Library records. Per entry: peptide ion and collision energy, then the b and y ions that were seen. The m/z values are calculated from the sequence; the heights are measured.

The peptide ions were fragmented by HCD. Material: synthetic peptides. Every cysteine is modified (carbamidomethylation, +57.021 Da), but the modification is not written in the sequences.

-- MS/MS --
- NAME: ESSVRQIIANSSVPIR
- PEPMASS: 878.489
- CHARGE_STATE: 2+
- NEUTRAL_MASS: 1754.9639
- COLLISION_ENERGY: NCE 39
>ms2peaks
* 175.119 [100] = y1
* 288.203 [32] = y2
* 385.256 [29] = y3
* 559.283 [15] = b5
* 772.431 [21] = y7
* 800.426 [11] = b7
* 813.968 [25] = y15++
* 843.468 [32] = y8
* 913.510 [19] = b8
* 956.552 [36] = y9
* 984.547 [9] = b9
* 1069.636 [29] = y10
* 1197.695 [34] = y11
* 1272.654 [20] = b12
* 1371.723 [9] = b13

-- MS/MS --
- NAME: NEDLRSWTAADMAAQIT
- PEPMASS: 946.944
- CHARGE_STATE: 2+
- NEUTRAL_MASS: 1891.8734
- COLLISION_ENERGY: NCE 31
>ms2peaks
* 120.066 [23] = y1
* 233.150 [19] = y2
* 244.093 [38] = b2
* 359.120 [15] = b3
* 501.736 [16] = b8++
* 537.254 [23] = b9++
* 572.773 [11] = b10++
* 628.305 [25] = b5
* 630.286 [100] = b11++
* 695.806 [13] = b12++
* 715.337 [7] = b6

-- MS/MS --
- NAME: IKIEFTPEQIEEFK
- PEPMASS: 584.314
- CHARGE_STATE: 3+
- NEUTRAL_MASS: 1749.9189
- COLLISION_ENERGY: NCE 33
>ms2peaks
* 147.113 [24] = y1
* 242.186 [21] = b2
* 294.181 [65] = y2
* 333.179 [2] = y5++
* 355.270 [7] = b3
* 366.718 [7] = b6++
* 397.208 [2] = y6++
* 415.245 [7] = b7++
* 423.224 [24] = y3
* 479.766 [3] = b8++
* 484.313 [7] = b4
* 510.256 [100] = y8++
* 543.795 [2] = b9++
* 552.266 [63] = y4
* 560.780 [9] = y9++
* 631.381 [19] = b5
* 665.350 [67] = y5
* 732.429 [52] = b6
* 793.409 [54] = y6
* 819.425 [2] = y13++
* 922.452 [34] = y7
* 958.524 [14] = b8
* 1019.504 [60] = y8
* 1086.583 [10] = b9
* 1120.552 [3] = y9

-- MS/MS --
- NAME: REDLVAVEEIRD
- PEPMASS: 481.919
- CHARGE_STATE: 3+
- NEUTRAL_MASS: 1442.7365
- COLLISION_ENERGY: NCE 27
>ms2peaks
* 134.045 [10] = y1
* 290.146 [14] = y2
* 307.169 [7] = b5++
* 331.161 [2] = y5++
* 342.687 [9] = b6++
* 380.695 [9] = y6++
* 401.178 [13] = b3
* 403.230 [25] = y3
* 514.262 [61] = b4
* 532.273 [39] = y4
* 613.330 [64] = b5
* 655.857 [2] = b11++
* 661.315 [100] = y5
* 684.367 [94] = b6
* 760.384 [29] = y6
* 783.436 [16] = b7
* 831.421 [35] = y7
* 912.479 [3] = b8

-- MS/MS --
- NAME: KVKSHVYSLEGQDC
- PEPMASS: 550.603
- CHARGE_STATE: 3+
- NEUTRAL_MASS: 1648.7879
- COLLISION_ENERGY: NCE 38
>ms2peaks
* 179.048 [100] = y1
* 228.171 [4] = b2
* 290.682 [1] = b5++
* 294.075 [42] = y2
* 340.216 [3] = b6++
* 356.266 [2] = b3
* 421.748 [4] = b7++
* 443.298 [1] = b4
* 465.264 [13] = b8++
* 521.806 [8] = b9++
* 580.357 [6] = b5
* 586.327 [7] = b10++
* 614.838 [3] = b11++
* 678.867 [1] = b12++
* 679.425 [9] = b6
* 842.488 [4] = b7
* 929.520 [4] = b8
* 1042.604 [3] = b9
* 1171.647 [1] = b10
* 1228.668 [1] = b11

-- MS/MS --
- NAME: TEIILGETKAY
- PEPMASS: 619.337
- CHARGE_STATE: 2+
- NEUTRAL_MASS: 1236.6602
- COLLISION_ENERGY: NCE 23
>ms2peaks
* 182.081 [25] = y1
* 231.098 [65] = b2
* 253.118 [18] = y2
* 344.182 [66] = b3
* 381.213 [6] = y3
* 391.208 [1] = y7++
* 447.750 [1] = y8++
* 457.266 [56] = b4
* 482.261 [12] = y4
* 493.282 [5] = b9++
* 504.292 [9] = y9++
* 528.800 [12] = b10++
* 570.350 [27] = b5
* 611.304 [9] = y5
* 627.371 [5] = b6
* 668.325 [100] = y6
* 756.414 [5] = b7
* 781.409 [75] = y7
* 857.461 [6] = b8
* 894.493 [47] = y8
* 985.556 [8] = b9
* 1007.577 [29] = y9
* 1056.594 [21] = b10
* 1136.620 [1] = y10

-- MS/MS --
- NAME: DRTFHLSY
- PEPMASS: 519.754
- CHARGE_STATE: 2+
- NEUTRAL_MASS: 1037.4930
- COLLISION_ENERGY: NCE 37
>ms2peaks
* 182.081 [29] = y1
* 269.113 [30] = y2
* 272.135 [4] = b2
* 329.159 [97] = b5++
* 373.183 [6] = b3
* 382.197 [1] = y3
* 385.701 [13] = b6++
* 429.217 [24] = b7++
* 462.240 [1] = y7++
* 519.256 [3] = y4
* 520.251 [65] = b4
* 657.310 [100] = b5
* 666.325 [1] = y5
* 767.372 [1] = y6
* 770.394 [4] = b6
* 857.426 [1] = b7

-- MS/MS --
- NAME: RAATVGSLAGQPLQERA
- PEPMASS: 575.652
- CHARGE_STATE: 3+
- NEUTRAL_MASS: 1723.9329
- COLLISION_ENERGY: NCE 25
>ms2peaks
* 228.146 [1] = b2
* 246.156 [3] = y2
* 250.153 [1] = b5++
* 252.132 [1] = y4++
* 278.664 [1] = b6++
* 299.183 [1] = b3
* 308.674 [1] = y5++
* 322.180 [7] = b7++
* 357.201 [57] = y6++
* 375.199 [6] = y3
* 378.722 [29] = b8++
* 400.230 [3] = b4
* 414.240 [40] = b9++
* 421.230 [2] = y7++
* 442.751 [13] = b10++
* 449.741 [2] = y8++
* 485.259 [3] = y9++
* 499.299 [5] = b5
* 503.257 [9] = y4
* 506.780 [5] = b11++
* 541.801 [1] = y10++
* 555.307 [2] = b12++
* 556.320 [5] = b6
* 585.317 [1] = y11++
* 611.849 [1] = b13++
* 616.341 [5] = y5
* 643.352 [28] = b7
* 675.878 [1] = b14++
* 713.394 [100] = y6
* 740.399 [1] = b15++
* 756.436 [32] = b8
* 827.473 [14] = b9
* 841.453 [6] = y7
* 884.495 [7] = b10
* 898.474 [24] = y8
* 969.511 [8] = y9
* 1012.553 [14] = b11
* 1082.595 [1] = y10
* 1222.690 [1] = b13

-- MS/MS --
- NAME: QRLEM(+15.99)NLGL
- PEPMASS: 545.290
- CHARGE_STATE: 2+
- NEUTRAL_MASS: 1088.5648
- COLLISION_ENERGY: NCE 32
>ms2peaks
* 132.102 [19] = y1
* 189.123 [29] = y2
* 285.167 [6] = b2
* 302.207 [4] = y3
* 337.668 [14] = b5++
* 394.690 [20] = b6++
* 398.251 [2] = b3
* 451.232 [6] = b7++
* 479.742 [1] = b8++
* 527.294 [16] = b4
* 674.329 [29] = b5
* 788.372 [100] = b6
* 901.456 [17] = b7
* 958.477 [18] = b8

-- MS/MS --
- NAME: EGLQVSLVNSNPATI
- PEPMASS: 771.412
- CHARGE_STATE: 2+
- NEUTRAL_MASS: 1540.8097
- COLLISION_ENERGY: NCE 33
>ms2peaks
* 132.102 [20] = y1
* 187.071 [22] = b2
* 233.150 [100] = y2
* 300.155 [19] = b3
* 401.239 [92] = y4
* 428.214 [47] = b4
* 527.282 [50] = b5
* 614.314 [15] = b6
* 727.398 [26] = b7
* 826.467 [39] = b8
* 1027.542 [12] = b10
* 1141.585 [26] = b11

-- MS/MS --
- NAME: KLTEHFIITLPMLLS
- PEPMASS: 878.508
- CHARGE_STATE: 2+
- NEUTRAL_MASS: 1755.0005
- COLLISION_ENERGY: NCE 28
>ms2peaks
* 110.071 [1] = imm. H
* 219.134 [12] = y2
* 242.186 [1] = b2
* 332.218 [5] = y3
* 343.234 [1] = b3
* 435.248 [1] = b7++
* 463.258 [1] = y4
* 472.277 [1] = b4
* 491.790 [1] = b8++
* 542.313 [12] = b9++
* 560.311 [54] = y5
* 598.856 [33] = b10++
* 609.336 [5] = b5
* 647.382 [50] = b11++
* 673.395 [6] = y6
* 712.902 [94] = b12++
* 756.404 [7] = b6
* 769.444 [100] = b13++
* 774.443 [2] = y7
* 825.986 [42] = b14++
* 869.488 [21] = b7
* 887.527 [2] = y8
* 982.572 [19] = b8
* 1083.620 [11] = b9
* 1196.704 [54] = b10
* 1424.797 [6] = b12
* 1537.881 [2] = b13

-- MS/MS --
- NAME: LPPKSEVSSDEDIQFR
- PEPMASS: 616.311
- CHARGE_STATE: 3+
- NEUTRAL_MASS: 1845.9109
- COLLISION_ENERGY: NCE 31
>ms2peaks
* 175.119 [17] = y1
* 211.144 [40] = b2
* 322.187 [28] = y2
* 450.246 [52] = y3
* 520.767 [3] = b10++
* 563.330 [50] = y4
* 598.283 [3] = y10++
* 652.366 [4] = b6
* 678.357 [67] = y5
* 751.435 [14] = b7
* 770.368 [11] = y13++
* 807.400 [44] = y6
* 818.894 [100] = y14++
* 867.421 [57] = y15++
* 922.427 [42] = y7
* 1009.458 [28] = y8
* 1096.491 [32] = y9
* 1195.559 [8] = y10
* 1284.595 [4] = b12
* 1411.634 [13] = y12